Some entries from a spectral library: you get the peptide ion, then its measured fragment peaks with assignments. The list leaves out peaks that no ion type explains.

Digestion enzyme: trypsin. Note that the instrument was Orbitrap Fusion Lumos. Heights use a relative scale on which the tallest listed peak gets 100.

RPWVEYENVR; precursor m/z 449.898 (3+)
- <102.055, 31> "imm(E)"
- <136.076, 78> "imm(Y)"
- <157.108, 9> "y1-H2O"
- <158.092, 8> "y1-NH3"
- <159.091, 11> "imm(W)"
- <175.119, 35> "y1"
- <211.617, 6> "b3-H2O 2+"
- <254.161, 64> "b2"
- <265.118, 8> "EY-CO internal"
- <274.186, 7> "y2"
- <284.139, 24> "PW internal"
- <293.111, 10> "EY internal"
- <371.202, 10> "y3-NH3"
- <388.231, 54> "y3"
- <412.246, 7> "a3"
- <422.230, 14> "b3-H2O"
- <440.239, 62> "b3"
- <499.264, 5> "y4-H2O"
- <511.316, 32> "a4"
- <517.270, 65> "y4"
- <539.308, 54> "b4"
- <640.358, 24> "a5"
- <668.350, 65> "b5"
- <680.335, 100> "y5"
- <791.367, 37> "y6-H2O"
- <809.378, 48> "y6"
Assignment confidence: 0.99

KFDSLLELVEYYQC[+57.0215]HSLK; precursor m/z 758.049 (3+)
- <101.071, 4> "imm(Q)"
- <102.055, 17> "imm(E)"
- <110.071, 7> "imm(H)"
- <120.081, 6> "imm(F)"
- <129.102, 41> "y1-H2O"
- <130.085, 5> "y1-NH3"
- <136.075, 59> "imm(Y)"
- <147.112, 12> "y1"
- <173.129, 5> "SL-CO internal"
- <201.123, 8> "SL internal"
- <213.159, 6> "LV internal"
- <229.118, 7> "VE internal"
- <243.133, 15> "LE internal"
- <298.097, 5> "C[+57.0215]H internal"
- <298.137, 7> "DSL-H2O internal"
- <316.150, 6> "DSL internal"
- <347.229, 10> "y3"
- <350.133, 7> "FDS internal"
- <356.217, 8> "LLE internal"
- <385.130, 5> "C[+57.0215]HS internal"
- <391.196, 7> "b3"
- <417.220, 5> "b7 2+"
- <429.235, 4> "DSLL internal"
- <468.224, 8> "y7 2+"
- <484.288, 19> "y4"
- <573.308, 5> "b5-H2O"
- <591.319, 21> "b5"
- <605.273, 4> "y9-H2O 2+"
- <605.768, 8> "y9-NH3 2+"
- <614.278, 5> "y9 2+"
- <644.319, 40> "y5"
- <704.399, 21> "b6"
- <754.364, 5> "y6-H2O"
- <755.354, 15> "y6-NH3"
- <772.376, 26> "y6"
- <815.429, 7> "b7-H2O"
- <816.422, 11> "b7-NH3"
- <833.439, 100> "b7"
- <928.516, 5> "b8-H2O"
- <935.439, 67> "y7"
- <946.524, 77> "b8"
- <1045.593, 26> "b9"
- <1098.507, 11> "y8"
- <1174.640, 21> "b10"
- <1209.536, 30> "y9-H2O"
- <1227.543, 73> "y9"
- <1326.607, 26> "y10"
- <1439.696, 9> "y11"
- <1568.741, 4> "y12"
Assignment confidence: 0.99

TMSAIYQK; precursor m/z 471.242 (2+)
- <101.071, 10> "imm(Q)"
- <104.053, 9> "imm(M)"
- <129.102, 44> "y1-H2O"
- <130.086, 31> "y1-NH3"
- <136.076, 21> "imm(Y)"
- <147.113, 49> "y1"
- <159.076, 5> "SA internal"
- <205.100, 100> "a2"
- <233.095, 22> "b2"
- <257.160, 14> "y2-H2O"
- <258.144, 24> "y2-NH3"
- <272.160, 34> "SAI internal"
- <275.171, 23> "y2"
- <292.129, 23> "a3"
- <403.199, 8> "MSAI internal"
- <435.225, 9> "SAIY internal"
- <438.234, 51> "y3"
- <551.318, 16> "y4"
- <622.355, 13> "y5"
- <709.387, 95> "y6"
- <840.435, 7> "y7"
Assignment confidence: 0.99

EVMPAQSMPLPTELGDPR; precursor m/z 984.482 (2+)
- <101.070, 2> "imm(Q)"
- <104.053, 2> "imm(M)"
- <141.102, 2> "PA-CO internal"
- <169.097, 4> "PA internal"
- <175.119, 6> "y1"
- <201.123, 8> "a2"
- <211.107, 2> "b2-H2O"
- <216.097, 1> "QS internal"
- <229.119, 8> "b2"
- <254.160, 1> "y2-H2O"
- <255.146, 2> "y2-NH3"
- <272.171, 100> "y2"
- <297.155, 16> "PAQ internal"
- <300.137, 2> "MPA internal"
- <384.185, 8> "PAQS internal"
- <428.195, 2> "MPAQ internal"
- <515.228, 3> "PAQSM internal"
- <557.306, 1> "y5"
- <613.281, 5> "PTELGD internal"
- <651.370, 1> "PLPTEL internal"
- <884.444, 11> "y8"
- <1094.582, 34> "y10"
- <1225.627, 4> "y11"
- <1312.660, 4> "y12"
- <1511.743, 2> "y14"
- <1608.801, 3> "y15"
Assignment confidence: 0.99

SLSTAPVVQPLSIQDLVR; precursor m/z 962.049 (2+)
- <169.133, 12> "PV-CO internal"
- <171.076, 5> "ST-H2O internal"
- <173.128, 11> "a2"
- <175.119, 5> "y1"
- <189.086, 2> "ST internal"
- <197.128, 18> "PV internal"
- <199.143, 3> "VV internal"
- <201.123, 14> "b2"
- <228.135, 4> "VQ internal"
- <268.164, 2> "APV internal"
- <270.145, 6> "b3-H2O"
- <288.153, 2> "b3"
- <296.196, 8> "PVV internal"
- <357.176, 2> "IQD internal"
- <371.193, 11> "b4-H2O"
- <387.270, 14> "y3"
- <442.228, 10> "b5-H2O"
- <456.245, 2> "QDLV internal"
- <460.238, 3> "b5"
- <502.296, 3> "y4"
- <539.287, 2> "b6-H2O"
- <575.828, 3> "y10-H2O 2+"
- <630.353, 4> "y5"
- <638.350, 2> "b7-H2O"
- <654.342, 2> "PLSIQD internal"
- <732.433, 3> "y13 2+"
- <743.441, 3> "y6"
- <830.471, 9> "y7"
- <943.563, 4> "y8"
- <1023.591, 2> "y9-NH3"
- <1040.607, 99> "y9"
- <1150.660, 5> "y10-H2O"
- <1151.640, 12> "y10-NH3"
- <1168.664, 30> "y10"
- <1267.734, 31> "y11"
- <1366.804, 7> "y12"
- <1446.835, 4> "y13-NH3"
- <1463.853, 100> "y13"
- <1534.877, 3> "y14"
Assignment confidence: 0.99